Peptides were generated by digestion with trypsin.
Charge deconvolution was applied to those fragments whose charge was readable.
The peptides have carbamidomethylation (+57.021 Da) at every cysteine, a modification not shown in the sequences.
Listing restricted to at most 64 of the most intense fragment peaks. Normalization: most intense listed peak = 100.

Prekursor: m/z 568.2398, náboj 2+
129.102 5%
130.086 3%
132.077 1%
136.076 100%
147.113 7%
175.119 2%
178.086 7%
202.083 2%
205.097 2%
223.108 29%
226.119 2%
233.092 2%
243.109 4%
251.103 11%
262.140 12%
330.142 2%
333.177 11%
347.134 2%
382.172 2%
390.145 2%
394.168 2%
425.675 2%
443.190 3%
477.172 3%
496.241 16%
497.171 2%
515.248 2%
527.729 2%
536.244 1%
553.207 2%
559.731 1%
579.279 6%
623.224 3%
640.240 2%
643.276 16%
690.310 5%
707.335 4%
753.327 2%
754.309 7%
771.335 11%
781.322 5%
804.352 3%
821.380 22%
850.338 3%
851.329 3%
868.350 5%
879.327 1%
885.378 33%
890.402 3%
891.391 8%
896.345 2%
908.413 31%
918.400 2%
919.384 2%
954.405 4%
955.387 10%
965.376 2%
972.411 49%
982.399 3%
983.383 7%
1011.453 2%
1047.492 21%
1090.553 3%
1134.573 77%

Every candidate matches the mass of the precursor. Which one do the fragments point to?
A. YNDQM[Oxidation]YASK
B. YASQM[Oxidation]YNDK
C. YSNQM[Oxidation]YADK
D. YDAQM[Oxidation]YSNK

Answer: C
Match counts for b and y ions: 2 for A, 3 for B, 11 for C and 2 for D.

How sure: almost certain, 99%
Annotated peaks: y1-H2O 129.102, y1-NH3 130.086, Imm-Y 136.076, y1 147.113, internal SN 202.083, a2 223.108, b2-H2O 233.092, internal NQ 243.109, b2 251.103, y2 262.140, internal SNQ 330.142, y3 333.177, b3-H2O 347.134, internal NQM[Oxidation] 390.145, y7 2+ 443.190, y4 496.241, internal M[Oxidation]YAD 497.171, parent-CH4SO 2+ 536.244, internal NQM[Oxidation]Y 553.207, parent-NH3 2+ 559.731, y5-CH4SO 579.279, b5 640.240, y5 643.276, y6-CH4SO 707.335, y6-H2O 753.327, y6-NH3 754.309, y6 771.335, y7-CH4SO 821.380, y7-NH3 868.350, y7 885.378, y8-CH4SO 908.413, y8-H2O 954.405, y8-NH3 955.387, y8 972.411